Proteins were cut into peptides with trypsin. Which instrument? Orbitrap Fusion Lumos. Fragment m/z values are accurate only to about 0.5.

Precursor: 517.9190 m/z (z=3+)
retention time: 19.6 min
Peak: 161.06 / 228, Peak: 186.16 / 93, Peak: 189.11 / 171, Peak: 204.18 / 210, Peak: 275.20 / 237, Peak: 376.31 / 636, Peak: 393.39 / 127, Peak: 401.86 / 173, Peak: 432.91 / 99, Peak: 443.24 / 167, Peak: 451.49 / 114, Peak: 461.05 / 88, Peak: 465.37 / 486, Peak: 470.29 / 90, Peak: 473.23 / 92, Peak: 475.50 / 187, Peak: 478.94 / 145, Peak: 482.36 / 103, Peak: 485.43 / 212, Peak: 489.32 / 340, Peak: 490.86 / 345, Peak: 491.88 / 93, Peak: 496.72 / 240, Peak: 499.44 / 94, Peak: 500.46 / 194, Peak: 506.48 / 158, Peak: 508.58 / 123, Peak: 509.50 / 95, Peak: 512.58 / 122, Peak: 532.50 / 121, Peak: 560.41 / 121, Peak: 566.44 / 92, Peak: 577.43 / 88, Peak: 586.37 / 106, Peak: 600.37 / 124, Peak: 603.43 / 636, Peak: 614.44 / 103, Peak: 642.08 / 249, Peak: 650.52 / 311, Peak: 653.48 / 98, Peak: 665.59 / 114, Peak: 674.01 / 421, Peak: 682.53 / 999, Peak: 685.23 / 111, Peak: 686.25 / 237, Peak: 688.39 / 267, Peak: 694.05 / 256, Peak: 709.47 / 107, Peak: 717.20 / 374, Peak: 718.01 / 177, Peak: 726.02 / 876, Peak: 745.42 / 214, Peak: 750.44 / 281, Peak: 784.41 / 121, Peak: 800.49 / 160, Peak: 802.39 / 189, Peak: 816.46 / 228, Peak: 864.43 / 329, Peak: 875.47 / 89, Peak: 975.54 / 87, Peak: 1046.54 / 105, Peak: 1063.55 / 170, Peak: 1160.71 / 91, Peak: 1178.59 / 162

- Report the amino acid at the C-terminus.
  Lysine (K)

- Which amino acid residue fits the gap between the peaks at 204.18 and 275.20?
  The gap comes to 71.02. The residue that fits is alanine (A), residue mass 71.04.

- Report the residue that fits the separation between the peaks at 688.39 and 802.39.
  The two peaks differ by 114.00; this matches asparagine (N), residue mass 114.04.

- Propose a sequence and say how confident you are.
  TSGKDAQNM(ox)NITAGK [very strong]

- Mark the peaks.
  y2+ at 204.18, y3+ at 275.20, y4+ at 376.31, y6+ at 603.43, y7+ at 750.44, y8+ at 864.43, y8++ at 432.91, y9++ at 496.72, y11+ at 1178.59, y13++ at 682.53, y14++ at 726.02, b2+ at 189.11, b6+ at 560.41, b7+ at 688.39, b8+ at 802.39, b8++ at 401.86, b9++ at 475.50, y2-H2O+ at 186.16, y6-NH3+ at 586.37, y9-NH3+ at 975.54, b8-H2O+ at 784.41, a2+ at 161.06, y5+ or b5+ at 489.32, y10++ or b10++ at 532.50, y10+ or b10+ at 1063.55

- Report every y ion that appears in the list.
  y2, y3, y4, y6, y7, y8, y9, y11, y13 and y14.